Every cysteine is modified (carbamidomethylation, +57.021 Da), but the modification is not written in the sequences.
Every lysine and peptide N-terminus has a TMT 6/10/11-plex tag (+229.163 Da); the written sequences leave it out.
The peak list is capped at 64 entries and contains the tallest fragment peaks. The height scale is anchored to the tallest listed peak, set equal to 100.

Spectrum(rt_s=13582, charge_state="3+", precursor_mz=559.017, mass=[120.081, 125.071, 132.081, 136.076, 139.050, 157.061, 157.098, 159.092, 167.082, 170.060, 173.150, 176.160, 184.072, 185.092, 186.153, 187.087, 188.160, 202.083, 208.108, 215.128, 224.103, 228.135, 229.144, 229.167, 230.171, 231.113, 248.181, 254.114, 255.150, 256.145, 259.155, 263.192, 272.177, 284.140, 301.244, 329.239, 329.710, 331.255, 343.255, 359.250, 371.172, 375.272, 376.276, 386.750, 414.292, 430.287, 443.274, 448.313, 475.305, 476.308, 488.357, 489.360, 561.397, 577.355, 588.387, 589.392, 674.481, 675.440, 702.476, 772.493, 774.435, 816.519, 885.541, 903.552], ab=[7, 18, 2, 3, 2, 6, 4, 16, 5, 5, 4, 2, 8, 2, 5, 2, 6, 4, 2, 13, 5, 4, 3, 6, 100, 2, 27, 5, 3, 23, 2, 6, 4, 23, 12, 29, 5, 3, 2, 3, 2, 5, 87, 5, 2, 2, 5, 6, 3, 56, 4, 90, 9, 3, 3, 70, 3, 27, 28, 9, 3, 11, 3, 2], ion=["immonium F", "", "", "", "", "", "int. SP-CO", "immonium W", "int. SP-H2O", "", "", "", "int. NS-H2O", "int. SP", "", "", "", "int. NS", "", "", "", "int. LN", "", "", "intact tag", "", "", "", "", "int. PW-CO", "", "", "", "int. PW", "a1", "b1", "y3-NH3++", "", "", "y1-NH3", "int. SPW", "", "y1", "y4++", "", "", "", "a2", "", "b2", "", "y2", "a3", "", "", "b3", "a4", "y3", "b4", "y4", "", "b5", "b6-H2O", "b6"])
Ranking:
1. VFLLNSPWLK | 99%
Mods: only the fixed ones; Source protein: Ribosomal protein L19 (rpl19, Q4G3E5); Protein's organism: Emiliania huxleyi; Precursor neutral mass: 1674.029 Da; Stretches of unproven order: none

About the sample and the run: Derived from Emiliania huxleyi. Protein cleavage by trypsin. Mass spectrometer: Q Exactive HF. Fragmentation method: HCD.